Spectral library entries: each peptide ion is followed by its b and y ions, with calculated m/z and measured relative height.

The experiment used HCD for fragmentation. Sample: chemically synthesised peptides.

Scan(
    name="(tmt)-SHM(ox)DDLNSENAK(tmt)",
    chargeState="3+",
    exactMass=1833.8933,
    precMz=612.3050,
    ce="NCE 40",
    MZ=[416.1789, 561.3558, 376.2757, 454.2611, 447.3128, 358.6654, 777.4304, 831.3505, 690.3984, 301.1519, 227.6342, 891.4733, 317.2022, 529.7424, 472.7209, 944.4345, 716.3235, 601.2966, 1058.4774, 1004.5574],
    relInt=[100, 44, 42, 34, 32, 25, 21, 17, 16, 13, 12, 10, 9, 8, 7, 5, 4, 2, 2, 1],
    ion=["b5^2", "y3", "y1", "b2", "y2", "b4^2", "y5", "b5", "y4", "b3^2", "b2^2", "y6", "b1", "b7^2", "b6^2", "b6", "b4", "b3", "b7", "y7"]
)

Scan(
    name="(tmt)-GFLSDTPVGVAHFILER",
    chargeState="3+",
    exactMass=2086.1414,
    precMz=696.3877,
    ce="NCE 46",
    MZ=[749.4031, 434.2601, 547.3442, 677.3981, 175.1190, 850.4508, 634.3762, 287.1917, 530.3297, 1041.5840, 885.4941, 814.4570, 417.2456, 304.1616, 407.7321, 1103.5934, 1140.6523, 984.5625, 1237.7052, 1046.5720, 947.5035],
    relInt=[100, 55, 36, 33, 31, 27, 20, 18, 14, 14, 13, 12, 8, 6, 5, 4, 4, 3, 3, 2, 1],
    ion=["b5", "b2", "b3", "y5", "y1", "b6", "b4", "b1", "y4", "y9", "y7", "y6", "y3", "y2", "y6^2", "b9", "y10", "y8", "y11", "b8", "b7"]
)

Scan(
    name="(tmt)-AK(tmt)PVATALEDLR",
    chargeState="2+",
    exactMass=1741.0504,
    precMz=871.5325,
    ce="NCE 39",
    MZ=[288.2030, 658.4652, 175.1190, 1084.5997, 1454.8619, 727.9346, 549.3578, 513.8392, 301.2073, 403.2299, 605.8998, 670.4211, 854.5864, 721.4324, 925.6235, 1097.7083, 784.4766, 888.4785, 1026.6711, 716.3937, 817.4414, 1210.7924, 1339.8350, 1441.8575, 532.2725, 645.3566, 755.5180],
    relInt=[100, 25, 20, 17, 17, 15, 12, 8, 7, 6, 5, 5, 5, 4, 4, 4, 3, 3, 3, 2, 2, 2, 2, 2, 1, 1, 1],
    ion=["y2", "b2", "y1", "y10", "b10", "b10^2", "b7^2", "b6^2", "b1", "y3", "b8^2", "b9^2", "b4", "y11^2", "b5", "b7", "b11^2", "y8", "b6", "y6", "y7", "b8", "b9", "y11", "y4", "y5", "b3"]
)

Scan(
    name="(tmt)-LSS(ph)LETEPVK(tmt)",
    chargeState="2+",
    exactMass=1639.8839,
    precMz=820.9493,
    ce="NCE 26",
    MZ=[572.3969, 376.2757, 343.2543, 802.4872, 430.2863, 931.5298, 1044.6139, 701.4395, 839.4113, 1069.5016, 475.3441, 1265.6228, 597.2847],
    relInt=[100, 56, 42, 28, 23, 16, 16, 13, 13, 9, 3, 3, 2],
    ion=["y3", "y1", "b1", "y5", "b2", "y6", "y7", "y4", "b5", "b7", "y2", "b9", "b3"]
)

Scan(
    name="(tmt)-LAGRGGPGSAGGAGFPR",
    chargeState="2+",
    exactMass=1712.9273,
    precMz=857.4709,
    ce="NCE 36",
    MZ=[721.8887, 648.3545, 1087.5280, 175.1190, 272.1717, 343.2543, 627.4139, 770.4151, 1295.7018, 1442.7701, 414.2914, 973.4850, 1030.5065, 619.8438, 686.3475, 476.2616, 732.3787, 650.8289, 661.3416, 604.3202, 684.4354, 741.4569, 1238.6803, 471.3128, 819.4108],
    relInt=[100, 84, 81, 69, 55, 44, 32, 28, 28, 28, 23, 22, 22, 17, 14, 12, 11, 10, 10, 9, 9, 8, 8, 7, 7],
    ion=["b15^2", "b14^2", "y13", "y1", "y2", "b1", "b4", "b16^2", "b14", "b15", "b2", "y11", "y12", "b13^2", "y16^2", "y4", "y8", "y15^2", "y7", "y6", "b5", "b6", "b13", "b3", "y9"]
)

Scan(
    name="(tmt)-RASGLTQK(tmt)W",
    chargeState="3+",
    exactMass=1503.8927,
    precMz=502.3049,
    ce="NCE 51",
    MZ=[601.3619, 386.2713, 562.3550, 301.1846, 193.6393, 544.3405, 714.4460, 943.5522, 815.4937, 357.7266, 961.5668, 272.6739, 205.0972, 690.4136, 472.2798, 791.4613, 408.2505, 457.3084],
    relInt=[100, 87, 81, 74, 50, 39, 31, 28, 24, 23, 23, 20, 16, 13, 11, 11, 10, 10],
    ion=["b4", "b1", "y2", "b4^2", "b1^2", "b3", "b5", "b7", "b6", "b5^2", "y6", "b3^2", "y1", "y3", "b7^2", "y4", "b6^2", "b2"]
)

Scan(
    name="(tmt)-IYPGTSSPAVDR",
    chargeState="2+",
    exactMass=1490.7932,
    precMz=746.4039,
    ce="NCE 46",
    MZ=[175.1190, 343.2543, 506.3176, 557.3042, 660.3918, 986.4902, 290.1459, 644.3362, 889.4374, 731.3682, 389.2143, 761.4395, 848.4716, 460.2514, 832.4159, 935.5035, 1149.5535, 603.3704],
    relInt=[100, 83, 44, 19, 12, 12, 8, 6, 6, 5, 4, 4, 4, 3, 3, 3, 3, 1],
    ion=["y1", "b1", "b2", "y5", "b4", "y10", "y2", "y6", "y9", "y7", "y3", "b5", "b6", "y4", "y8", "b7", "y11", "b3"]
)

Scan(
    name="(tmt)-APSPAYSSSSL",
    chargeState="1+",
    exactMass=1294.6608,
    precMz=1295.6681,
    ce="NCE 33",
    MZ=[301.2073, 485.2921, 653.3820, 995.4680, 816.4453, 811.3832, 903.4774, 990.5094, 1077.5414, 398.2601, 1164.5735, 643.2933, 898.4153, 480.2300, 219.1339, 306.1660, 393.1980, 582.3448, 714.3304],
    relInt=[100, 72, 51, 50, 47, 44, 26, 16, 14, 13, 12, 7, 5, 2, 1, 1, 1, 1, 1],
    ion=["b1", "b3", "b5", "y10", "b6", "y8", "b7", "b8", "b9", "b2", "b10", "y6", "y9", "y5", "y2", "y3", "y4", "b4", "y7"]
)

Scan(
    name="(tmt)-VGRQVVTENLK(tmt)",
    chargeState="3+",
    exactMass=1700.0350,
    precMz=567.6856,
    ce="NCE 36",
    MZ=[376.2757, 833.4930, 603.4027, 606.8485, 549.8271, 489.3598, 732.4453, 271.6842, 434.7820, 932.5614, 385.2477, 686.9091, 335.7135, 663.3906, 1212.6898, 485.3058, 542.3612, 329.2386, 868.5566, 1031.6299, 1098.6469, 769.4882, 1159.6884, 386.2601, 969.6043, 1325.7739, 417.2502, 658.3984, 670.4198],
    relInt=[100, 98, 89, 75, 59, 50, 50, 39, 32, 32, 30, 27, 23, 23, 20, 18, 16, 14, 14, 14, 14, 11, 9, 7, 7, 7, 2, 2, 2],
    ion=["y1", "y5", "y3", "b9^2", "b8^2", "y2", "y4", "b3^2", "b6^2", "y6", "b5^2", "y10^2", "b4^2", "b10^2", "b9", "b7^2", "b3", "b1", "b6", "y7", "b8", "b5", "y8", "b2", "b7", "b10", "y5^2", "y9^2", "b4"]
)

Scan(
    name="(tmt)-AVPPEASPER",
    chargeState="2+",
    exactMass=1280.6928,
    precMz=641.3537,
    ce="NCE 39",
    MZ=[301.2073, 400.2757, 882.4316, 175.1190, 559.2834, 981.5000, 785.3788, 401.2143, 441.7194, 723.4238, 794.4610, 881.4930, 393.1931, 488.2463, 688.3260, 497.3285],
    relInt=[100, 95, 70, 30, 29, 12, 11, 9, 9, 9, 6, 6, 5, 4, 4, 3],
    ion=["b1", "b2", "y8", "y1", "y5", "y9", "y7", "y3", "y8^2", "b5", "b6", "b7", "y7^2", "y4", "y6", "b3"]
)

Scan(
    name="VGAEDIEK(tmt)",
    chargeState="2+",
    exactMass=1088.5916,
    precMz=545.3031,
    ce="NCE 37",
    MZ=[505.3183, 376.2757, 733.4293, 618.4024, 157.0972, 228.1343, 862.4719, 933.5090, 990.5305, 357.1768, 472.2038],
    relInt=[100, 59, 53, 43, 38, 21, 15, 15, 10, 8, 8],
    ion=["y2", "y1", "y4", "y3", "b2", "b3", "y5", "y6", "y7", "b4", "b5"]
)

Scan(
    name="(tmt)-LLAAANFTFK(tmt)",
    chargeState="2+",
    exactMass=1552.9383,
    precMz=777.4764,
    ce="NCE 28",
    MZ=[343.2543, 456.3383, 527.3754, 598.4125, 669.4497, 1098.6145, 1211.6986, 376.2757, 1027.5774, 956.5403, 885.5032, 783.4926, 771.4603, 523.3442, 624.3918, 930.5610, 1031.6086, 1178.6771],
    relInt=[100, 90, 73, 64, 50, 50, 50, 47, 46, 44, 39, 37, 35, 31, 30, 19, 15, 12],
    ion=["b1", "b2", "b3", "b4", "b5", "y8", "y9", "y1", "y7", "y6", "y5", "b6", "y4", "y2", "y3", "b7", "b8", "b9"]
)